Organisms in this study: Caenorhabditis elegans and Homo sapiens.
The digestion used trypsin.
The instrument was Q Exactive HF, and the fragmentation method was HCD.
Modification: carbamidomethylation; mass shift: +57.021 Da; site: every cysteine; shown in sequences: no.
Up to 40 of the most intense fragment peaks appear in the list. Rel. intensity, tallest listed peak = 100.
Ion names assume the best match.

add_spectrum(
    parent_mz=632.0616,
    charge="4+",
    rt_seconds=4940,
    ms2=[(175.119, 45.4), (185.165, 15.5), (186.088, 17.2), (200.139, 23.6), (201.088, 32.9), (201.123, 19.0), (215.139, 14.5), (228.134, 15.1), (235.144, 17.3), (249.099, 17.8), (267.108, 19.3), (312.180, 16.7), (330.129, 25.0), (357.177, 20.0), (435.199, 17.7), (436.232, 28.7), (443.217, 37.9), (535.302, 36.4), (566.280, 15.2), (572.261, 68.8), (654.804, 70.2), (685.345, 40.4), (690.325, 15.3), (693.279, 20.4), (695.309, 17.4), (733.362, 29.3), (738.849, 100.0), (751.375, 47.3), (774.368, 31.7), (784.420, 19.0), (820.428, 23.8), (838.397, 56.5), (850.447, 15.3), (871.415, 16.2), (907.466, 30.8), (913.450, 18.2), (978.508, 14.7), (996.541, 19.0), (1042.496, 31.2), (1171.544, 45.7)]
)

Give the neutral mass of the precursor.
2524.217 Da, where the mass equals 4 times (m/z − 1.00728).

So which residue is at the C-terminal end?
Arginine, i.e. R.

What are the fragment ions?
ion	m/z
y1	175.12
b2	186.09
internal VGA	228.13
internal HE-H2O	249.10
internal HE	267.11
y2	312.18
internal EVGA	357.18
internal PAHE	435.20
b4	436.23
y3	443.22
b5	535.30
y4	572.26
y10++	654.80
y5	685.35
y11++	690.33
b7-H2O	733.36
y12++	738.85
b7	751.38
y13++	774.37
y6	784.42
y15++	838.40
b8	850.45
b17++	871.42
b9	907.47
y7	913.45
b10	978.51
y8	1042.50
y9	1171.54

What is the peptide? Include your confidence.
NAIHVSEVGAAPAHEEEVIEMHR
Probability: 99%
Other candidates: n/a